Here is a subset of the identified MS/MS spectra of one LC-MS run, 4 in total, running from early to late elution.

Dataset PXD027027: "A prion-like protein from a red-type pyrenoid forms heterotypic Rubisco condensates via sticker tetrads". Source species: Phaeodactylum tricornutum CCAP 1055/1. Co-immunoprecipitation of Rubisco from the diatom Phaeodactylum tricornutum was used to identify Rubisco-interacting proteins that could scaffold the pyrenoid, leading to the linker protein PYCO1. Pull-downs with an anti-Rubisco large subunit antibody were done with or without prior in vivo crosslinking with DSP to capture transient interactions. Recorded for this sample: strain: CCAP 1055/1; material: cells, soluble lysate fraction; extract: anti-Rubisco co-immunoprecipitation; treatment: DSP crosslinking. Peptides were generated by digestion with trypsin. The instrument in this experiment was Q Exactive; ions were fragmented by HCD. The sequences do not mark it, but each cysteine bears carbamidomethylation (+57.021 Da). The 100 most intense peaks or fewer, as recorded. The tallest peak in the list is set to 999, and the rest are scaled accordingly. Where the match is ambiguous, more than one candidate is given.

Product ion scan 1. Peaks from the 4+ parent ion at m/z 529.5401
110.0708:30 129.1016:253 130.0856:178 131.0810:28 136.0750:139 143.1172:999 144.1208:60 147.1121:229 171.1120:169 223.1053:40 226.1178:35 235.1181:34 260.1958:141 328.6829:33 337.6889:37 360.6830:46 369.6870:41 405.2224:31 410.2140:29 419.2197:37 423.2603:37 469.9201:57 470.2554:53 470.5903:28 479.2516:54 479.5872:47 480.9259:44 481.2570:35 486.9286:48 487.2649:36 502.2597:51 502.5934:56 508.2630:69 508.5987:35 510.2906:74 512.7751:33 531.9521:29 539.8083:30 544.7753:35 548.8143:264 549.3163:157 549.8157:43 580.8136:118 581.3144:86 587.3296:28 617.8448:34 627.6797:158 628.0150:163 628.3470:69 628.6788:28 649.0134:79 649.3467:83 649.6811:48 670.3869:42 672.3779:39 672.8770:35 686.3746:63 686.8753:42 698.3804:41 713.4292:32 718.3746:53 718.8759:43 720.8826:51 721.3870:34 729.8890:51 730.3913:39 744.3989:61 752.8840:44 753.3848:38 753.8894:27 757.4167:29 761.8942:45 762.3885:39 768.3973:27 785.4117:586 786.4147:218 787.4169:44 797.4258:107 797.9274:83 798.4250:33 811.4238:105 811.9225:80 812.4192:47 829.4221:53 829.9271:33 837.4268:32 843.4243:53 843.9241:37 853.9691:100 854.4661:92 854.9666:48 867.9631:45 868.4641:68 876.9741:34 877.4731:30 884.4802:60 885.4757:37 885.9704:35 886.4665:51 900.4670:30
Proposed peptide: AVSALRLEDM(ox)RIPHSYLK (probable, 90%)
Modified residues: oxidation on M10; Monoisotopic mass: 2114.1306 Da; Source protein: Ribulose bisphosphate carboxylase large chain (rbcL, Q9TK52); Order not fixed by the main ion series: A1-V2, S3-D9, M10-I12, P13-H14
Annotation:
143.1172 a_2
548.8143 y_9-CH4SO²⁺
129.1016 y_1-H2O
147.1121 y_1
130.0856 y_1-NH3
171.1120 b_2
549.3163 y_9-CH4SO²⁺+i
260.1958 y_2
136.0750 imm. Y
580.8136 y_9²⁺
581.3144 y_9²⁺+i
649.3467 y_16³⁺+i
649.0134 y_16³⁺
510.2906 y_4
686.3746 b_12²⁺
744.3989 y_6
144.1208 a_2+i
649.6811 y_16³⁺+2i
549.8157 y_9-CH4SO²⁺+2i
686.8753 b_12²⁺+i
423.2603 y_3
110.0708 imm. H

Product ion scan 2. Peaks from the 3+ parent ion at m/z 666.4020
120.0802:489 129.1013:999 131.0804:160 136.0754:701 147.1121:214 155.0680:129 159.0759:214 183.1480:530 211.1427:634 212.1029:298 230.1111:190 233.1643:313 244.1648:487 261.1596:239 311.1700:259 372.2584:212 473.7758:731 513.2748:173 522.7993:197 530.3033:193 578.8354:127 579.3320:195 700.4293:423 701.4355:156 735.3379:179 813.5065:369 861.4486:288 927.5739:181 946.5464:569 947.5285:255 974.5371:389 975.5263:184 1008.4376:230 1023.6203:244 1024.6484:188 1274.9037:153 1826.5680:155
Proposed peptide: ERLNKYGIPLLGATVKPK (probable, 90%)
Modified residues: none; Monoisotopic mass: 1996.1833 Da; Source protein: Ribulose bisphosphate carboxylase large chain (rbcL, Q9TK52); Order not fixed by the main ion series: E1-N4, K5-G7, P9-L10, G12-V15
Annotation:
129.1013 y_1-H2O
136.0754 imm. Y
946.5464 a_8
244.1648 y_2
700.4293 y_7
974.5371 b_8
813.5065 y_8
212.1029 internal GAT-H2O
861.4486 b_7
147.1121 y_1
372.2584 y_3
230.1111 internal GAT
513.2748 b_4
701.4355 y_7+i

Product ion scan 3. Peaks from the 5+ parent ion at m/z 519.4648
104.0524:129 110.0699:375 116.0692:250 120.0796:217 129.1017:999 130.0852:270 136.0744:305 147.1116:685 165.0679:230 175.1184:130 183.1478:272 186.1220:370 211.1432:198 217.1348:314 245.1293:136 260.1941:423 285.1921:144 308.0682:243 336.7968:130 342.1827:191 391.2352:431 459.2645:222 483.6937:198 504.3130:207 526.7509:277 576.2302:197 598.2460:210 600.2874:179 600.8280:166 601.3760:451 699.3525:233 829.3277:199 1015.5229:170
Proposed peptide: M(ox)CGVDHIHAGTVVGKLEGDPLMIK (probable, 90%)
Modified residues: oxidation on M1; Monoisotopic mass: 2592.2862 Da; Source protein: Ribulose bisphosphate carboxylase large chain (rbcL, Q9TK52); Order not fixed by the main ion series: M1-C2, G3-I7, A9-T11, G14-K15, L16-D19
Annotation:
129.1017 y_1-H2O
147.1116 y_1
601.3760 y_5
391.2352 y_3
260.1941 y_2
110.0699 imm. H
186.1220 internal GK
217.1348 internal LM-CO
183.1478 internal PL-CO
130.0852 y_1-NH3
308.0682 b_2
598.2460 b_11²⁺
504.3130 y_4
829.3277 b_7
483.6937 b_8²⁺
211.1432 internal PL
342.1827 internal PLM
1015.5229 y_9
600.8280 y_11²⁺
245.1293 internal LM
104.0524 imm. M

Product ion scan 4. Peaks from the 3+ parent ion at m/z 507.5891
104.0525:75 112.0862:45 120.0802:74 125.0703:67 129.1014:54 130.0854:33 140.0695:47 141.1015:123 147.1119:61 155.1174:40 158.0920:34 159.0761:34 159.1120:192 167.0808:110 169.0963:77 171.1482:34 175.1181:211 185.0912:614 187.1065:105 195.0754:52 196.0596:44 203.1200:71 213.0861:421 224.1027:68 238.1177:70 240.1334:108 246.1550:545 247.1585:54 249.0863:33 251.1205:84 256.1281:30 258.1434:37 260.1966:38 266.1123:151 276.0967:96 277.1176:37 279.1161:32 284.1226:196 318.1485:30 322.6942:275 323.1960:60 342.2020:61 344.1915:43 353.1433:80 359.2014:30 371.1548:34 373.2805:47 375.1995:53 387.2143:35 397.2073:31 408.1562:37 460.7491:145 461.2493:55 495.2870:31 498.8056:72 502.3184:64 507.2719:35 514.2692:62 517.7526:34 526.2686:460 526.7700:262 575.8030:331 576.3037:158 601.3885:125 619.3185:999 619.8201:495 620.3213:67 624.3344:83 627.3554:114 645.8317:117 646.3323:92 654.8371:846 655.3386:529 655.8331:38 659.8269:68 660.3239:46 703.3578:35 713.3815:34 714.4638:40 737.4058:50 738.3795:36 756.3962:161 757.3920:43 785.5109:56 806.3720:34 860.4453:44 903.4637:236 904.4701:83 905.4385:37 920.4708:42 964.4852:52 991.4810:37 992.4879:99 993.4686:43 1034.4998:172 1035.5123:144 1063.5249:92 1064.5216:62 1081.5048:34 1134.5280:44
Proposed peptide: DPASVMFELREAR (secure, 99%)
Modified residues: none; Monoisotopic mass: 1519.7453 Da; Source protein: Multifunctional fusion protein (rbcS, A0T0E2); Order not fixed by the main ion series: L9-R10
Annotation:
619.3185 y_10²⁺
654.8371 y_11²⁺
185.0912 a_2
246.1550 y_2
655.3386 y_11²⁺+i
619.8201 y_10²⁺+i
526.2686 y_8²⁺
213.0861 b_2
575.8030 y_9²⁺
322.6942 y_5²⁺
526.7700 y_8²⁺+i
903.4637 y_7-NH3
175.1181 y_1
284.1226 b_3
159.1120 internal SV-CO
1034.4998 y_8-NH3
756.3962 y_6-NH3
576.3037 y_9²⁺+i
266.1123 b_3-H2O
460.7491 y_7²⁺
1035.5123 y_8-NH3+i
141.1015 internal PA-CO
645.8317 y_11-H2O²⁺
627.3554 y_5-NH3
240.1334 internal ASV-H2O
187.1065 internal SV
646.3323 y_11-H2O²⁺+i
251.1205 internal MF-CO
904.4701 y_7-NH3+i
353.1433 b_4-H2O
169.0963 internal PA
104.0525 imm. M
120.0802 imm. F
620.3213 y_10²⁺+2i
514.2692 y_4-NH3
323.1960 y_5²⁺+i
461.2493 y_7²⁺+i
247.1585 y_2+i
375.1995 y_3
195.0754 b_2-H2O
112.0862 imm. R-NH3
258.1434 internal ASV
408.1562 internal MFE
277.1176 internal FE
387.2143 y_6²⁺
703.3578 y_12²⁺
371.1548 b_4
159.0761 internal AS
158.0920 y_1-NH3
517.7526 y_8-NH3²⁺
279.1161 internal MF
256.1281 a_3
318.1485 internal SVM